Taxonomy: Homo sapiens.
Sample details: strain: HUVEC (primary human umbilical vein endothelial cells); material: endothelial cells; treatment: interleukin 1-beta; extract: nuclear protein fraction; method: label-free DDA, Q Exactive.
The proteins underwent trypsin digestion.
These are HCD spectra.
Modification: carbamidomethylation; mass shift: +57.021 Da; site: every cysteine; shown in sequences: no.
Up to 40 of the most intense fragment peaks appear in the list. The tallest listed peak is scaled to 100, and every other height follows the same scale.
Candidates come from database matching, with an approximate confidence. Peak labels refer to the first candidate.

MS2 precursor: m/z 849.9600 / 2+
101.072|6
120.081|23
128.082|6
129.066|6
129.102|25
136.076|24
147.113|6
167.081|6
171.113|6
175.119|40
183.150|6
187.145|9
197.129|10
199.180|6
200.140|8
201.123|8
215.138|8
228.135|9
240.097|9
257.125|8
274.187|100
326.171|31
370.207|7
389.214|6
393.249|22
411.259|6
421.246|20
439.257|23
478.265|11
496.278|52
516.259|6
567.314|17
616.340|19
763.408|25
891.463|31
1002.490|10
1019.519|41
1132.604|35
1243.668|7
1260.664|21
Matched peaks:
175.119 y1 +R
274.187 y2 +V
389.214 y3 +D
616.340 y5 +NL
763.408 y6 +F
891.463 y7 +Q
1019.519 y8 +Q
1132.604 y9 +L
1260.664 y11 +GA
326.171 b3 +(pyro)-QLT
439.257 b4 +L
496.278 b5 +G
567.314 b6 +A
1002.490 y8-NH3
421.246 b4-H2O
478.265 b5-H2O
197.129 a2
411.259 a4
129.066 int. GA
171.113 int. LG
187.145 int. LT-CO
200.140 int. NL-CO
215.138 int. LT
228.135 int. NL
257.125 int. QQ
370.207 int. LQQ
101.072 imm Q
120.081 imm F
Sequences that fit: {"(pyro)-QLTLGALQQFNLDVR": "99%"}
Modified residues: cyclisation to pyroglutamate on the N-terminus
Elemental formula: C76H123N21O23
Precursor mass error: -2.7 ppm
Cleavages seen: 11 of 14
From protein: Exocyst complex component 6B (EXOC6B, Q9Y2D4)
Position in protein: 690-704
Order not shown by the fragments: Q1-T3, N11-L12